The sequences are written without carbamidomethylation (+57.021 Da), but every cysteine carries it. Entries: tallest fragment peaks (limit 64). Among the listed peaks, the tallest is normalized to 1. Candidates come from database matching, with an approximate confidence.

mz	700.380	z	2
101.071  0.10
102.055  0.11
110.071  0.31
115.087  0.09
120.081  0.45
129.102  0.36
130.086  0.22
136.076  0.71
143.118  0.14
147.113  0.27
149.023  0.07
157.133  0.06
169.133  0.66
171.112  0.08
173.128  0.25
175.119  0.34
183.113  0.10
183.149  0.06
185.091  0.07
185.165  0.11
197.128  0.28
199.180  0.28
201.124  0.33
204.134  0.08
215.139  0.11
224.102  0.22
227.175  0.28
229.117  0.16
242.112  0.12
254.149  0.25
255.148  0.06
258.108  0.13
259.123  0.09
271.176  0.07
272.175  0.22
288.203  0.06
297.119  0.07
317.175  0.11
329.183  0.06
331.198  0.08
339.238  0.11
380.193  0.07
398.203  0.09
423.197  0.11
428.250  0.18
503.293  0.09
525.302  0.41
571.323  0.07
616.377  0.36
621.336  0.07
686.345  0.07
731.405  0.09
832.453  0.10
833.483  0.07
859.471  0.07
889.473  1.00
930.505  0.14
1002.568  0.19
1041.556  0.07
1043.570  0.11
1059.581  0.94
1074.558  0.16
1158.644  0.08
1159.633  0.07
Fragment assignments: 175.119 is y1+, 288.203 is y2+, 503.293 is y5+, 616.377 is y6+, 731.405 is y7+, 832.453 is y8+, 889.473 is y9+, 1059.581 is y11+, 1158.644 is y12+, 242.112 is b3+, 398.203 is b5+, 271.176 is y2-NH3+, 224.102 is b3-H2O+, 380.193 is b5-H2O+, 254.149 is internal-PVG, 329.183 is internal-GIGT, 525.302 is internal-PVGIGT
Matches: {"GSPVGIGTDIAGSIR": "70%", "GSPVGIGTDLAGSIR": "30%"}
The sequence fits with Ile and with Leu.

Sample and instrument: Taxon: Schistosoma mansoni. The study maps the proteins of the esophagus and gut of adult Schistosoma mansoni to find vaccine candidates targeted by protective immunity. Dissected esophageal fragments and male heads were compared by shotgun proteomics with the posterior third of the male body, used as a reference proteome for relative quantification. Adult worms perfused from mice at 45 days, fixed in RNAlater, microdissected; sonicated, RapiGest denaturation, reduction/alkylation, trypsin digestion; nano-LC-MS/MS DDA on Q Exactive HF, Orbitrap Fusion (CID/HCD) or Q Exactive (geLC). Conditions of this sample: material: male posterior third (back end); time: adult, 45 days after mouse infection; sex: male. Digested with trypsin.